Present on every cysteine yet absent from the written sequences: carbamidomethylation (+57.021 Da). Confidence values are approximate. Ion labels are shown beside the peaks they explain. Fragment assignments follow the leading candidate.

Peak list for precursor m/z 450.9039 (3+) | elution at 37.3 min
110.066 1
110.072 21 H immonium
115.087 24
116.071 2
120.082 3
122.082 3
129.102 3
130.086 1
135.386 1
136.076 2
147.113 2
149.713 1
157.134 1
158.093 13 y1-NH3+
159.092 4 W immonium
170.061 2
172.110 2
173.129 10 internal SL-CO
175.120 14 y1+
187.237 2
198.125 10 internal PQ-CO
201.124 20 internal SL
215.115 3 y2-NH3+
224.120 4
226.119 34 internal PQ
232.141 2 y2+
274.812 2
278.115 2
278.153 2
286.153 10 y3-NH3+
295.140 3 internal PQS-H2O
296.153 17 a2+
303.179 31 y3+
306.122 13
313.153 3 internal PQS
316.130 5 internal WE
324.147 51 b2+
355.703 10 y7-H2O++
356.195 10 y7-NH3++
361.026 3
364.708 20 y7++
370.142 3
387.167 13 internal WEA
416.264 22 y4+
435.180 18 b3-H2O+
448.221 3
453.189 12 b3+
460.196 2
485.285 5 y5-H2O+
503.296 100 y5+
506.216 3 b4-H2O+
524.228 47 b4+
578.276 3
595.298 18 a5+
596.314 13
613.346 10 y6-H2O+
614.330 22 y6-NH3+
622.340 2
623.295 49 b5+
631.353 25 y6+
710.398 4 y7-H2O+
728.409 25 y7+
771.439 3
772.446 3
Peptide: HWEAVPQSLAGR
Confidence: very strong
Competing matches: none
Calculated monoisotopic mass: 1349.6840 Da; Mass error: +4.3 ppm; Intensity explained: 86%; Bonds covered: 10 of 11

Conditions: Sample source (organism): Homo sapiens. Ion dissociation was performed by HCD.